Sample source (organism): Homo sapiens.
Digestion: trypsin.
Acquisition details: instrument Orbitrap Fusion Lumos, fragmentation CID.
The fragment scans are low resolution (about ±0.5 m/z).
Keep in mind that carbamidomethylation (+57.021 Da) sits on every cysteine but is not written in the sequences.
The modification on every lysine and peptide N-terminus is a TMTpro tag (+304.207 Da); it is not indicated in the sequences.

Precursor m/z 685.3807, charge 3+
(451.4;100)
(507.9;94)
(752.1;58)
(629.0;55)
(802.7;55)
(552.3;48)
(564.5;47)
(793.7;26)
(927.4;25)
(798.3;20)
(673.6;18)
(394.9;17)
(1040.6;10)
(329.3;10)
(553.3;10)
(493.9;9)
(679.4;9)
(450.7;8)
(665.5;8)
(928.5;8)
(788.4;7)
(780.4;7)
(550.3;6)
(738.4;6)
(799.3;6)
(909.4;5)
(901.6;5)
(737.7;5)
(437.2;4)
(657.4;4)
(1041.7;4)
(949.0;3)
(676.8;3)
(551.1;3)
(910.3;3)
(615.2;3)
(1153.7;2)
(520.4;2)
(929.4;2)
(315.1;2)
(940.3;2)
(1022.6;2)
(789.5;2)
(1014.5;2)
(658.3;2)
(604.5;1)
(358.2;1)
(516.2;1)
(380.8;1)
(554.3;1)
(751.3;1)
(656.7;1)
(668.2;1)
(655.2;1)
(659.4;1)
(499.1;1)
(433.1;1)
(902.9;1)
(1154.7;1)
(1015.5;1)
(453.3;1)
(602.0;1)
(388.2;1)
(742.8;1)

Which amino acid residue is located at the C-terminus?
Residue: lysine (K).

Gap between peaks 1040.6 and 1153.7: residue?
Spacing 113.1 -> leucine or isoleucine (L/I), residue mass 113.1.

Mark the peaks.
- y2 +TK, 552.3
- y4 +DM, 798.3
- y5 +E, 927.4
- y6 +I, 1040.6
- y7 +L, 1153.7
- b2 +QS, 520.4
- b3 +H, 657.4
- b3^2, 329.3
- b4 +M, 788.4
- b4^2, 394.9
- b5 +L, 901.6
- b6^2 +L, 507.9
- b7^2 +I, 564.5
- b8^2 +E, 629.0
- b10^2 +DM, 752.1
- b11^2 +T, 802.7
- y3-18, 665.5
- y4-18, 780.4
- y5-18, 909.4
- y1 or b5^2, 451.4
- parent-18^3, 679.4
- y2 isotope, 553.3
- b3 isotope, 658.3
- b4 isotope, 789.5
- y4 isotope, 799.3
- y5-18 isotope, 910.3
- y5 isotope, 928.5
- y6 isotope, 1041.7
- y7 isotope, 1154.7

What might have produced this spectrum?
QSHMLLIEDMTK
Estimated probability: 0.99
Other contenders: -

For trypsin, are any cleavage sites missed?
No missed sites.

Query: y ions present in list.
y2, y4, y5, y6 and y7.